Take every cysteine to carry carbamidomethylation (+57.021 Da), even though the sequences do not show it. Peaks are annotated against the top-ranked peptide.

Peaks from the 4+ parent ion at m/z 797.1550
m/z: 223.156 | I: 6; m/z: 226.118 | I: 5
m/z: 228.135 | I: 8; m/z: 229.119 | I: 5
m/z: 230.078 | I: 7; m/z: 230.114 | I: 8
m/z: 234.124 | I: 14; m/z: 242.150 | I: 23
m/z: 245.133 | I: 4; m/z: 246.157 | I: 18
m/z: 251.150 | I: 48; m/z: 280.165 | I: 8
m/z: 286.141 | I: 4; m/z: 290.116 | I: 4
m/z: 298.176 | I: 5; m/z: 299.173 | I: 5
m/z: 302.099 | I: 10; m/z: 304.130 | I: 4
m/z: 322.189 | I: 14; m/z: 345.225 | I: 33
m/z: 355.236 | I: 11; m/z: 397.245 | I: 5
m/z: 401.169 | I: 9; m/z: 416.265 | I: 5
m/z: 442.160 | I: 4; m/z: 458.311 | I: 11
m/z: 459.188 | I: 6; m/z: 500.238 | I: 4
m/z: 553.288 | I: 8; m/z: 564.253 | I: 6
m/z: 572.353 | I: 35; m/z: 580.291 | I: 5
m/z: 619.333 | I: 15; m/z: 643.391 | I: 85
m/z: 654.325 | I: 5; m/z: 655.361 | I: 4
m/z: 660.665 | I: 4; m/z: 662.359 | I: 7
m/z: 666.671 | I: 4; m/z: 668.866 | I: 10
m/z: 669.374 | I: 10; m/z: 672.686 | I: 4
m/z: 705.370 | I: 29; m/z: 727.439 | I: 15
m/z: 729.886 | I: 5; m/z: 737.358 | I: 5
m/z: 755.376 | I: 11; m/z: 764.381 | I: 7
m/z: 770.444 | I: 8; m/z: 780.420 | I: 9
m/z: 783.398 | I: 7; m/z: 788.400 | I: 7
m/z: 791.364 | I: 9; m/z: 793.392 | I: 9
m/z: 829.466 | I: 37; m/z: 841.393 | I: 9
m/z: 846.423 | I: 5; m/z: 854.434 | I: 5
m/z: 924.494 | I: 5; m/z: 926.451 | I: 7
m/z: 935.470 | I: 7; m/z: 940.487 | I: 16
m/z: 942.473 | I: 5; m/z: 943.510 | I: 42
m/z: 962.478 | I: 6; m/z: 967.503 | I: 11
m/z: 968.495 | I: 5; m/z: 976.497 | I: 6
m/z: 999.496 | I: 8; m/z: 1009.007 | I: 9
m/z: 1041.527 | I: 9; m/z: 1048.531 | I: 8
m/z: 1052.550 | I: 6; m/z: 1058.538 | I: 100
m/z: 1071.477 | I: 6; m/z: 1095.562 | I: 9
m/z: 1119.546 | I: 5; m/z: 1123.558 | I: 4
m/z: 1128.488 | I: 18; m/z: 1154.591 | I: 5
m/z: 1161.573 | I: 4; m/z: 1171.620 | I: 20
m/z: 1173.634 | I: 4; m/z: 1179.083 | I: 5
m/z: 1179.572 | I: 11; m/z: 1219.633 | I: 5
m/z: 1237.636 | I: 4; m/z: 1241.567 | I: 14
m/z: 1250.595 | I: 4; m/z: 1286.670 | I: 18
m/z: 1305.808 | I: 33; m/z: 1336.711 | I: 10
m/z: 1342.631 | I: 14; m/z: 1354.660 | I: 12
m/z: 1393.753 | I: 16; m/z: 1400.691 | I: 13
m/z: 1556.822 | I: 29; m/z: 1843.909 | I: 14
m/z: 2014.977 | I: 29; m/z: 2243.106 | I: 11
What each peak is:
y2 +AR: 246.16
y3 +V: 345.23
y4 +I: 458.31
y5 +N: 572.35
y6 +A: 643.39
y7 +W: 829.47
y8 +N: 943.51
y9 +D: 1058.54
y10 +I: 1171.62
y11 +D: 1286.67
y12 +N: 1400.69
y20++: 1123.56
y26+++: 926.45
b2 +IH: 251.15
b3 +A: 322.19
b7: 654.33
b8 +T: 755.38
b10 +GK: 940.49
b13 +PTV: 1237.64
b13++: 619.33
b14 +V: 1336.71
b14++: 668.87
b15 +G: 1393.75
b16 +Y: 1556.82
b17+++ +T: 553.29
b20 +QND: 2014.98
b22 +ID: 2243.11
b23++ +N: 1179.08
y9-NH3: 1041.53
y10-NH3: 1154.59
b8-H2O: 737.36
b13-H2O: 1219.63
b20-NH3++: 999.50
a2: 223.16
int NI: 228.14
int DI: 229.12
int ND: 230.08
int TQ: 230.11
int PTV-H2O: 280.17
int PTV: 298.18
int ANI: 299.17
int PTVV: 397.25
int TQND: 459.19
First choice: IHASSGTTGKPTVVGYTQNDIDNWANIVAR
ID confidence: 0.99
PTMs: none
Molecular formula: C138H217N41O46
Calculated mass: 3184.5901 Da
Precursor error: +0.2 ppm
Share of listed intensity explained: 61%
Cleavages seen: 22 of 29
Order not fixed by the main ion series: I1-H2, S5-T7, G9-K10, P11-V13, A29-R30

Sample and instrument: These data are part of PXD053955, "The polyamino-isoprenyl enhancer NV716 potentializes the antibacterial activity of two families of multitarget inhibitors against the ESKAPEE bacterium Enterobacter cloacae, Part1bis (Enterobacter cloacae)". Sample organism: Enterobacter cloacae. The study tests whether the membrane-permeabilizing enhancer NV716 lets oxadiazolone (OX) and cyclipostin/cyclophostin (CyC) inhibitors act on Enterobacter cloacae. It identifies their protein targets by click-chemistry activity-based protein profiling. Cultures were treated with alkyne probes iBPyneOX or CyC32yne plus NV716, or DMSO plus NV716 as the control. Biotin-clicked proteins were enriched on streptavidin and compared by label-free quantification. Conditions of this sample: strain: ATCC 23355; material: cell lysate; extract: streptavidin enrichment of click-labelled proteins. Proteolysis: trypsin. Acquisition instrument: Q Exactive Plus. Processing: isotope clusters collapsed and converted to charge 1; other peaks left as measured.